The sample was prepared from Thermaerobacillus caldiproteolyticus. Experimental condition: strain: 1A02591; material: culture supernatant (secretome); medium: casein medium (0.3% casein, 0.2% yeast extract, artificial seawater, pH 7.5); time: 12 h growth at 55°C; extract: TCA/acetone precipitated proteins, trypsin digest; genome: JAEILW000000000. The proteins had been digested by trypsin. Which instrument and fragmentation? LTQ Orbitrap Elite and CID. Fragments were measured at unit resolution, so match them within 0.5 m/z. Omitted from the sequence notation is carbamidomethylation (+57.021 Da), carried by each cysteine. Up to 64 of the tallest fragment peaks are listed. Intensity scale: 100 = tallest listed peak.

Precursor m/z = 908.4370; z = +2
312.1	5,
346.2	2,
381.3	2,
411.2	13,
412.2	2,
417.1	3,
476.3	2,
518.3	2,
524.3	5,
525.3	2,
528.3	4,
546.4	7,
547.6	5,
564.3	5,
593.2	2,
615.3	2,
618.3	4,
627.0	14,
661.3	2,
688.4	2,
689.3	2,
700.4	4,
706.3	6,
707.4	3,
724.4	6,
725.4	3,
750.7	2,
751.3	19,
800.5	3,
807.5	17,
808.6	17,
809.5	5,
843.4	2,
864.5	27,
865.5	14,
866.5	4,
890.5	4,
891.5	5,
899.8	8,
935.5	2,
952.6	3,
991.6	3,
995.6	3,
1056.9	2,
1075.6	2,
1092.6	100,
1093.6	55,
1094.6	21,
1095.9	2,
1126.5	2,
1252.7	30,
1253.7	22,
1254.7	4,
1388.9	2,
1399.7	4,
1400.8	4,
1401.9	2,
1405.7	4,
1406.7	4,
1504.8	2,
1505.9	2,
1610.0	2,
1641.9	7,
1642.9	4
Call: SLDTFCPMGPWIVHR [high]
Mods: only the fixed ones | Molecular formula: C82H122N22O21S2 | Monoisotopic mass: 1814.8596 Da | Species: Thermaerobacillus caldiproteolyticus | Order not shown by the fragments: S1-L2, P10-W11
Peak labels: y_3 at 411.2 | y_3 isotope at 412.2 | b_4 at 417.1 | y_4 at 524.3 | y_4 isotope at 525.3 | b_5-H2O at 546.4 | b_5 at 564.3 | y_10++ at 627.0 | y_11++ at 700.4 | b_6-H2O at 706.3 | b_6 at 724.4 | b_6 isotope at 725.4 | y_12++ at 751.3 | y_6 at 807.5 | y_13++ at 808.6 | y_7 at 864.5 | y_7 isotope at 865.5 | b_8 at 952.6 | b_9-H2O at 991.6 | y_8 at 995.6 | y_9-NH3 at 1075.6 | y_9 at 1092.6 | y_9 isotope at 1093.6 | y_10 at 1252.7 | y_10 isotope at 1253.7 | y_11 at 1399.7 | y_11 isotope at 1400.8 | b_12 at 1405.7 | b_12 isotope at 1406.7 | b_13 at 1504.8 | b_13 isotope at 1505.9 | b_14 at 1641.9 | b_14 isotope at 1642.9